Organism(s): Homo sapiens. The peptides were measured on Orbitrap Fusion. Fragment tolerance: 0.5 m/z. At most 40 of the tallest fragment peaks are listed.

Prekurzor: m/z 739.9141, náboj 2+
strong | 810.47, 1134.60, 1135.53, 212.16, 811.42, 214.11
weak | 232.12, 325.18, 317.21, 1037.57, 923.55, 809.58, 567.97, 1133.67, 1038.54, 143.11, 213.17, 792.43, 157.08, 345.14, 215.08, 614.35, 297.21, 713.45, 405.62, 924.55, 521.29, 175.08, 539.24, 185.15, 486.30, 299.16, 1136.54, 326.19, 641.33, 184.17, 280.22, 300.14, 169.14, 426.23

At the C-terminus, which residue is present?
That is arginine (R).

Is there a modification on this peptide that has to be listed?
Yes. To be listed: a heavy SILAC label on R14.

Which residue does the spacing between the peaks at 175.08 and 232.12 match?
The gap equals 57.04 and corresponds to glycine (G), which has a residue mass of 57.02.

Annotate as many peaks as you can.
[(185.15, "y1 +R[Label:13C(6)15N(4)]"), (486.30, "y4 +TIS"), (614.35, "y5 +Q"), (713.45, "y6 +V"), (810.47, "y7 +P"), (923.55, "y8 +I"), (1037.57, "y9 +N"), (1134.60, "y10 +P"), (567.97, "y10++"), (175.08, "b2 +SS"), (232.12, "b3 +G"), (345.14, "b4 +L"), (792.43, "y7-H2O"), (157.08, "b2-H2O"), (214.11, "b3-H2O"), (539.24, "b6-NH3"), (317.21, "a4"), (641.33, "a7"), (811.42, "y7 M+1"), (924.55, "y8 M+1"), (1038.54, "y9 M+1"), (1135.53, "y10 M+1")]

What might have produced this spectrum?
SSGLPNIPVQTISR[Label:13C(6)15N(4)]
Certainty: high
Competing matches: none in contention

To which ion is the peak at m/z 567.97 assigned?
Peak m/z 567.97 -> y10++: the last 10 residues (PNIPVQTISR), charge 2+.

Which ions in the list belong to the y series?
y1, y4, y5, y6, y7, y8, y9 and y10.

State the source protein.
Transferrin receptor protein 1 (TFRC, P02786), residues 326 to 339.